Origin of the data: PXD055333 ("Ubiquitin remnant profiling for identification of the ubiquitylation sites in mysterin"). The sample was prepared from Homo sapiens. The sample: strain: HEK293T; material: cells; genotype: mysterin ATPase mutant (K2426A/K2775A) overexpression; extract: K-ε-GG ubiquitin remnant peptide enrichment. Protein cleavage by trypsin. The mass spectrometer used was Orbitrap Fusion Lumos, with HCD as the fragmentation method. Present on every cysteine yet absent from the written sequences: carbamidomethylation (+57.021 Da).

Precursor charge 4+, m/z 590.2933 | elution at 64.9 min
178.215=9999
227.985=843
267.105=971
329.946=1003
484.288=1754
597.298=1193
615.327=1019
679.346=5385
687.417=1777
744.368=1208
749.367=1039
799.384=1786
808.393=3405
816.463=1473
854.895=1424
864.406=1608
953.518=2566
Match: LK[GG]QMQEEFQEHEAQLLSR 90%
Calculated monoisotopic mass: 2357.1434 Da
Mass error: +0.3 ppm
Backbone bonds with an ion: 7 of 17
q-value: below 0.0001
Protein match: Mitochondrial ubiquitin ligase activator of NFKB 1 (MUL1, Q969V5)
Protein positions: 272-289
Measured neutral mass: 2357.144 Da
Annotation:
b3	484.288
y10-NH3++	597.298
b4	615.327
y11++	679.346
y6	687.417
y13-H2O++	799.384
y13++	808.393
y7	816.463
y8	953.518